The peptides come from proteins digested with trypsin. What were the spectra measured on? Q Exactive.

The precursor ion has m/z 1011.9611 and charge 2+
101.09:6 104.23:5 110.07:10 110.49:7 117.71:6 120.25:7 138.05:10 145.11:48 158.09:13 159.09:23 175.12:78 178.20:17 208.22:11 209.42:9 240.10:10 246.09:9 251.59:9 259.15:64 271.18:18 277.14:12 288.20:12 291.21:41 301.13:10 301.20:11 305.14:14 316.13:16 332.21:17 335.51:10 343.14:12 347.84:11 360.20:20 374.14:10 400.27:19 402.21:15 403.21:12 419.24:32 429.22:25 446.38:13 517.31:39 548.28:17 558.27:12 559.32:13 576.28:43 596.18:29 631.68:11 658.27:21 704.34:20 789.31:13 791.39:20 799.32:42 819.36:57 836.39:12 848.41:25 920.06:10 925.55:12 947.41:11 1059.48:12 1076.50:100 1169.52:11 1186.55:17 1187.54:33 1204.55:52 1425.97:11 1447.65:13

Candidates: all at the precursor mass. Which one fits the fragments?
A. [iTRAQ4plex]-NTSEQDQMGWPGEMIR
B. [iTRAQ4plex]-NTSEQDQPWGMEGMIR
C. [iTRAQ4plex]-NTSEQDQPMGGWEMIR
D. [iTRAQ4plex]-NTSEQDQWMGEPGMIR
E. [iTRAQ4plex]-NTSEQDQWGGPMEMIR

Candidate C. Matches (b and y ions) = 13 for A, 12 for B, 15 for C, 12 for D and 13 for E.

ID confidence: very high, 99%
Fragment assignments: 145.11 (cleaved tag); 158.09 (y1-NH3+); 159.09 (imm. W); 175.12 (y1+); 246.09 (MGG internal); 259.15 (b1+); 271.18 (y2-NH3+); 288.20 (y2+); 301.13 (GGW internal); 316.13 (WE internal); 332.21 (a2+); 343.14 (PMGG internal); 360.20 (b2+); 419.24 (y3+); 429.22 (b3-H2O+); 548.28 (y4+); 558.27 (b4-H2O+); 576.28 (b4+); 658.27 (PMGGWE internal); 704.34 (b5+); 791.39 (y6+); 819.36 (b6+); 848.41 (y7+); 947.41 (b7+); 1059.48 (y9-NH3+); 1076.50 (y9+); 1186.55 (y10-H2O+); 1187.54 (y10-NH3+); 1204.55 (y10+); 1447.65 (y12+)